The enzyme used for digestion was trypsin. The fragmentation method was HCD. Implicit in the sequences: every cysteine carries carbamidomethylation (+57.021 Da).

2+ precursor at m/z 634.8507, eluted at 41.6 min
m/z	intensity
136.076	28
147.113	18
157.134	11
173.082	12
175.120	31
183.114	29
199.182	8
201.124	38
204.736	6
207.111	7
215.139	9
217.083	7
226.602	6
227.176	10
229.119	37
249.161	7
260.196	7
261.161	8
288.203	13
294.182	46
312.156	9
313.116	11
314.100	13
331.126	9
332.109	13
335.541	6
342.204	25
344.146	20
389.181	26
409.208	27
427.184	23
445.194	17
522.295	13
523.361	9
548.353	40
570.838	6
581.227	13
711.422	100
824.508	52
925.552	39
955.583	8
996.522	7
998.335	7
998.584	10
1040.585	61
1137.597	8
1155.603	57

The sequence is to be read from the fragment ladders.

Precursor neutral mass is 1267.687 Da (m/z 634.8507, charge state 2+).

y ions in order from the C-terminus, measured from water plus a proton (19.018):
y1 175.120: +156.102 = R
y2 288.203: +113.083 = L/I
y4 548.353: +260.150 = a gap (could be F + L/I, in either order)
y5 711.422: +163.069 = Y
y6 824.508: +113.086 = L/I
y7 925.552: +101.044 = T
y8 1040.585: +115.033 = D
y9 1155.603: +115.018 = D
Gap between the last y ion and the whole peptide (MH+): 113.09 = L/I

b series, reading in from the N-terminus, initial value a proton (1.007):
b2 229.119: +228.112 = a gap (could be D + L/I, or E + V, or M + P, in either order)
b3 344.146: +115.027 = D
b4 445.194: +101.048 = T

Putting the steps together: LDDTLY{260.150}LR. This is not a full sequence. L stands for leucine or isoleucine, which have the same mass.

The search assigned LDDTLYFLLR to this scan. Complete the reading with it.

FL weighs 260.152, for the gap of 260.150.
Whole peptide: calculated 1267.681 Da, measured 1267.687.

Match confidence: 0.99
Peak labels: 136.076 Y immonium, 175.120 y1, 199.182 int(LL-CO), 201.124 a2, 215.139 int(TL), 217.083 int(DT), 227.176 int(LL), 229.119 b2, 261.161 int(FL), 288.203 y2, 314.100 int(DDT-H2O), 332.109 int(DDT), 344.146 b3, 427.184 b4-H2O, 445.194 b4, 548.353 y4, 711.422 y5, 824.508 y6, 925.552 y7, 1040.585 y8, 1137.597 y9-H2O, 1155.603 y9